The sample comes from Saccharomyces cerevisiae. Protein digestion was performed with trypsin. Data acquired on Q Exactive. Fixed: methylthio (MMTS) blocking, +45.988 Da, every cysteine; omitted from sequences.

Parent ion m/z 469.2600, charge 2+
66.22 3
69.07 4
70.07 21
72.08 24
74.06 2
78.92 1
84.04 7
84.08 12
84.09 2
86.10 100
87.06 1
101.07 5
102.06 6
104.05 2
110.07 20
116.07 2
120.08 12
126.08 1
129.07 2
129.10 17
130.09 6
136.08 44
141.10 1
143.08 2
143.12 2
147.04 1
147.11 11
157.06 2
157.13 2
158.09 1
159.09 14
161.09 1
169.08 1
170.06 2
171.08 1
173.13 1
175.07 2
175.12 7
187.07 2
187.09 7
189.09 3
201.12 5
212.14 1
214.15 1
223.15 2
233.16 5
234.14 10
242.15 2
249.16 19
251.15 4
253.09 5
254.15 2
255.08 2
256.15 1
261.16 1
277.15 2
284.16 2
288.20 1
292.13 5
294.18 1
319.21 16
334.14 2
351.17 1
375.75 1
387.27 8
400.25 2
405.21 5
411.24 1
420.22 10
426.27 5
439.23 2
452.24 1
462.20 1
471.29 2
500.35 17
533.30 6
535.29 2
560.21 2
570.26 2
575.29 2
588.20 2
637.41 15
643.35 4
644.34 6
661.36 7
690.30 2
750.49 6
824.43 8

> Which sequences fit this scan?
IYQIWSK
Conf.: 0.99

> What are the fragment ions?
imm(Q-NH3) 84.04; imm(K-NH3) 84.08; imm(L/I) 86.10; imm(Q) 101.07; y1-H2O 129.10; y1-NH3 130.09; imm(Y) 136.08; y1 147.11; imm(W) 159.09; internal QI-CO 214.15; y2 234.14; internal QI 242.15; a2 249.16; b2 277.15; internal YQ 292.13; b3 405.21; y3 420.22; y4 533.30; y5-H2O 643.35; y5-NH3 644.34; y5 661.36; y6 824.43

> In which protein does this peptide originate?
PAN2-PAN3 deadenylation complex subunit PAN3 (PAN3, P36102), residues 342 to 348.

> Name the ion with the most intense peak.
The ion imm(L/I) accounts for m/z 86.10: the immonium ion of leucine or isoleucine.

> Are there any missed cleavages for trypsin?
None were missed.